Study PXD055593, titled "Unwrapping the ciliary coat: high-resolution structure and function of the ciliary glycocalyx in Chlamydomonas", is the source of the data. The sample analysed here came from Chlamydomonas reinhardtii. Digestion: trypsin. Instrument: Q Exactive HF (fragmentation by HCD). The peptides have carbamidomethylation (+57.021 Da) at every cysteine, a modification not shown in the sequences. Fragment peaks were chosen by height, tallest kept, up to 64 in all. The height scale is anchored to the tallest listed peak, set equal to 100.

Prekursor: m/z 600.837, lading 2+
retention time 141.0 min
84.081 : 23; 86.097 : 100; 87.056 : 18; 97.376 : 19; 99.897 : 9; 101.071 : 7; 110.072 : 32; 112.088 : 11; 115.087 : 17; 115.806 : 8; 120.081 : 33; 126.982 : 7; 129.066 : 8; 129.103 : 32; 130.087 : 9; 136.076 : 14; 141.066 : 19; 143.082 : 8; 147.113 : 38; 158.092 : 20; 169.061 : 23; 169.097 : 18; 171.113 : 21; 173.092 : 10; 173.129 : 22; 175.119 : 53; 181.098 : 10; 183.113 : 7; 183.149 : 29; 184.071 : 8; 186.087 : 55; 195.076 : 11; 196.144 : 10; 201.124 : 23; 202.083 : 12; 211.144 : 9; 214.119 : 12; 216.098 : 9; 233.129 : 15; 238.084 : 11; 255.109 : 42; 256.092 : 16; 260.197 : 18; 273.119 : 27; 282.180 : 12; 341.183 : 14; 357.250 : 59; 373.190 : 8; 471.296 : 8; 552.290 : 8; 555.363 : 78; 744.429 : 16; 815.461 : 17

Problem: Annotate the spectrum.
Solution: 147.113 is y1 | 260.197 is y2 | 357.250 is y3 | 471.296 is y4 | 744.429 is y7 | 815.461 is y8 | 186.087 is b2 | 273.119 is b3 | 129.103 is y1-H2O | 130.087 is y1-NH3 | 169.061 is b2-NH3 | 255.109 is b3-H2O | 256.092 is b3-NH3 | 158.092 is a2 | 84.081 is K-NH3 immonium | 86.097 is L/I immonium | 87.056 is N immonium

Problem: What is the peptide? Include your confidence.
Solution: {"ANSLAATTNPLK": "confident"}

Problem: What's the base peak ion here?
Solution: m/z 86.097 = L/I immonium; the immonium ion of leucine or isoleucine.

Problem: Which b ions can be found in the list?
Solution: b2 and b3.

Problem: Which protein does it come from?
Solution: Uncharacterized protein (CHLRE_09g392867v5, A0A2K3DCH9), residues 3069 to 3080 (not unique: other genes encoding it, 1).